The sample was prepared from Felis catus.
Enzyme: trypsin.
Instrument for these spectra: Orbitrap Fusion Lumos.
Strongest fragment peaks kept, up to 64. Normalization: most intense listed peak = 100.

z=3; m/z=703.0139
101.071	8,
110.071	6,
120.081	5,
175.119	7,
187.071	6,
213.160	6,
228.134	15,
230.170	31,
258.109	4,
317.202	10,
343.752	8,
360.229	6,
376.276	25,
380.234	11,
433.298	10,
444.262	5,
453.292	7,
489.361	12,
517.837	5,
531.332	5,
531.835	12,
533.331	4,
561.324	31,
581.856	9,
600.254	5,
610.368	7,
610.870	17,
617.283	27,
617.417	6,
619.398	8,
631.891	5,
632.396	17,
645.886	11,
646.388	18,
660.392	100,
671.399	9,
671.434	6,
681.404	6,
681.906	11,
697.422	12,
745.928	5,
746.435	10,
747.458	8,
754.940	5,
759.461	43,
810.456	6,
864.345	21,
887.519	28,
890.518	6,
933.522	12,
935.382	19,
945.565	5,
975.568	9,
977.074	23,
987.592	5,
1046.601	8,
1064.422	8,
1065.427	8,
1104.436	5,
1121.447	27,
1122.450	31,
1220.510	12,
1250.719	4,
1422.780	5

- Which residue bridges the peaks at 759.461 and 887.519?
  The peaks are 128.058 apart, matching glutamine (Q) with residue mass 128.059.

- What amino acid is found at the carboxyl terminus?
  R (arginine).

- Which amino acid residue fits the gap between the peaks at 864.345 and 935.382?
  The gap comes to 71.037. The residue that fits is alanine (A), residue mass 71.037.

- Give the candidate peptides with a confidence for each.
  [TMT6plex]-SPFVVQVGEAC[Carbamidomethyl]SPNAC[Carbamidomethyl]R (confidence 99%)

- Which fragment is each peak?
  175.12 (y1 +R), 617.28 (y5), 864.35 (y7 +C[Carbamidomethyl]S), 935.38 (y8 +A), 1064.42 (y9 +E), 1121.45 (y10 +G), 1220.51 (y11 +V), 317.20 (b1 +[TMT6plex]-S), 561.32 (b3 +PF), 660.39 (b4 +V), 759.46 (b5 +V), 887.52 (b6 +Q), 600.25 (y5-NH3), 533.33 (a3), 632.40 (a4), 187.07 (internal GE), 228.13 (internal VQ), 258.11 (internal GEA), 101.07 (imm Q), 120.08 (imm F), 230.17 (intact tag), 1065.43 (y9 M+1), 1122.45 (y10 M+1)